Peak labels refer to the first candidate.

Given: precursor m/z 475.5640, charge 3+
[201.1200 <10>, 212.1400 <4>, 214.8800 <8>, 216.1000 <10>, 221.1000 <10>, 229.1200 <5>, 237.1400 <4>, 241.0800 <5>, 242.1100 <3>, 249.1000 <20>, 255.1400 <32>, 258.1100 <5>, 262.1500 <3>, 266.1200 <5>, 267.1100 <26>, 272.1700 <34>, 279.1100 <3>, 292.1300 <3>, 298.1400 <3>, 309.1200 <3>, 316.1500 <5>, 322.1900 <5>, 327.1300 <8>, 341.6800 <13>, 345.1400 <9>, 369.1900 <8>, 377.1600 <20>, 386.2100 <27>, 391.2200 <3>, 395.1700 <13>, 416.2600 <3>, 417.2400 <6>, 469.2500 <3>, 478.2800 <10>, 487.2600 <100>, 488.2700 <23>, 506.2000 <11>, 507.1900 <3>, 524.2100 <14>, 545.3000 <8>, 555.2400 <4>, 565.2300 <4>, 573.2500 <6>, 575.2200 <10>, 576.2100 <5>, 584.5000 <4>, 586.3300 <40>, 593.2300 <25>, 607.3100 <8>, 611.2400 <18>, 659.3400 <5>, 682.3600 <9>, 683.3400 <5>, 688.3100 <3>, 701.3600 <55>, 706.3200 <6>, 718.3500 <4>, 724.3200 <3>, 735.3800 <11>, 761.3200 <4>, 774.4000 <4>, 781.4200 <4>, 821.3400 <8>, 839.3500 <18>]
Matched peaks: 249.1000 b2-H2O, 258.1100 internal QE, 267.1100 b2, 272.1700 y2, 298.1400 internal SLD-H2O, 316.1500 internal SLD, 327.1300 internal QES-H2O, 345.1400 internal QES, 369.1900 y3-NH3, 377.1600 b3-H2O, 386.2100 y3, 395.1700 b3, 469.2500 y4-H2O, 487.2600 y4, 506.2000 b4-H2O, 507.1900 b4-NH3, 524.2100 b4, 586.3300 y5, 593.2300 b5-H2O, 611.2400 b5, 683.3400 y6-H2O, 701.3600 y6, 706.3200 b6-H2O, 724.3200 b6, 821.3400 b7-H2O, 839.3500 b7
Shortlist:
1. EHQESLDVTNPR 0.99
Calculated monoisotopic mass: 1423.6692 Da; Precursor mass error: +0.7 ppm; Cleavages seen: 9 of 11; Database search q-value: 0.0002; Precursor neutral mass: 1423.670 Da

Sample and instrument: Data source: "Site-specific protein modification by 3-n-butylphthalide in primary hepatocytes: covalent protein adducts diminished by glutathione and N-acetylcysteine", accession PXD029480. Material from Rattus norvegicus was analysed. Cleavage enzyme: trypsin. Acquisition instrument: Q Exactive HF-X.